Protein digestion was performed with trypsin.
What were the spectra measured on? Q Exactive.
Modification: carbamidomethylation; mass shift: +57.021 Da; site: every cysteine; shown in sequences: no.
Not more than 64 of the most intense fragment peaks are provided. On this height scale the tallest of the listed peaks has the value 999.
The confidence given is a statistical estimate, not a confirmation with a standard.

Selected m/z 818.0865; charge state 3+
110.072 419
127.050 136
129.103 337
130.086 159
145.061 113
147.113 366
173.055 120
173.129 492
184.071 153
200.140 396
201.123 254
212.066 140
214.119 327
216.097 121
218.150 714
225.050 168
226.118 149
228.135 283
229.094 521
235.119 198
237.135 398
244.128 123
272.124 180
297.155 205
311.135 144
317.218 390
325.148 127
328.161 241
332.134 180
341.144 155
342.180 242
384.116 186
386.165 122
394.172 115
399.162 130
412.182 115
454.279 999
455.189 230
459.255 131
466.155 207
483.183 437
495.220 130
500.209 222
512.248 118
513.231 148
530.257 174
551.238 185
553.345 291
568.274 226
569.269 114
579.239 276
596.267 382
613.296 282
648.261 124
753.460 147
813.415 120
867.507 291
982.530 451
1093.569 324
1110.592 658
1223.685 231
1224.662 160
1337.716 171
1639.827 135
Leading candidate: GDVNNISIGSGTNIQDNSLVHVAK - very high
Monoisotopic mass: 2451.2354 Da
Precursor error: +0.9 ppm
Share of listed intensity explained: 69%
Neutral mass: 2451.238 Da
Identified fragments: 147.113: y1; 218.150: y2; 317.218: y3; 454.279: y4; 553.345: y5; 753.460: y7; 867.507: y8; 982.530: y9; 1110.592: y10; 1223.685: y11; 1337.716: y12; 1639.827: y16; 173.055: b2; 272.124: b3; 386.165: b4; 500.209: b5; 613.296: b6; 813.415: b8; 129.103: y1-H2O; 130.086: y1-NH3; 200.140: y2-H2O; 201.123: y2-NH3; 1093.569: y10-NH3; 483.183: b5-NH3; 596.267: b6-NH3; 145.061: a2; 244.128: a3; 214.119: int VN; 216.097: int TN; 228.135: int NI; 229.094: int NN; 237.135: int VH; 328.161: int VNN; 342.180: int NNI; 110.072: immonium H